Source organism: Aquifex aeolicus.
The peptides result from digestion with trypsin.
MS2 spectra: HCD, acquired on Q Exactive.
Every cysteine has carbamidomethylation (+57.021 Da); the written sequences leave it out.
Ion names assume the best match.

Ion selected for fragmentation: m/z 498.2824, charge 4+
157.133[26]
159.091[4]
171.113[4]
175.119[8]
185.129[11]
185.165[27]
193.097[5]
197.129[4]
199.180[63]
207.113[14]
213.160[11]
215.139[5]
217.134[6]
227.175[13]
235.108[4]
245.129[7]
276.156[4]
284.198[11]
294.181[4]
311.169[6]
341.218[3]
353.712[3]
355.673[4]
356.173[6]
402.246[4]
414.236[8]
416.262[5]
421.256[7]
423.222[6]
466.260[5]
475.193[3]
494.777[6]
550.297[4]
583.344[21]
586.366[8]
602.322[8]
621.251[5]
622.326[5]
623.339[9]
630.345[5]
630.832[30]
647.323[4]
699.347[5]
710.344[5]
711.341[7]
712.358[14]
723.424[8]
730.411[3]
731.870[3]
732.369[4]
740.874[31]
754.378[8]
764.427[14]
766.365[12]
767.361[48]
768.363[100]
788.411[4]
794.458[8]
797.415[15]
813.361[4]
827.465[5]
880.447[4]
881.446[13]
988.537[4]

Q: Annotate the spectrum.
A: 175.12 -> y1, 402.25 -> y3, 586.37 -> y5, 723.42 -> y6, 794.46 -> y7, 466.26 -> y8 2+, 988.54 -> y9, 494.78 -> y9 2+, 602.32 -> y11 2+, 630.83 -> y12 2+, 712.36 -> y13 2+, 740.87 -> y14 2+, 797.42 -> y15 2+, 213.16 -> b2, 284.20 -> b3, 550.30 -> y10-NH3 2+, 622.33 -> y12-NH3 2+, 731.87 -> y14-H2O 2+, 732.37 -> y14-NH3 2+, 788.41 -> y15-H2O 2+, 185.17 -> a2, 341.22 -> internal-LNL

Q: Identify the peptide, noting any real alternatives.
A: VIAILGYGSQGHAHALNLR (prob. 0.99)

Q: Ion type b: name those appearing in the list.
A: b2 and b3.

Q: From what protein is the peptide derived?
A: Ketol-acid reductoisomerase (NADP(+)) (ilvC, O67289), residues 19 to 37.

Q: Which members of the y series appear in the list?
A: y1, y3, y5, y6, y7, y8, y9, y11, y12, y13, y14 and y15.

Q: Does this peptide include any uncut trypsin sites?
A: The peptide contains none.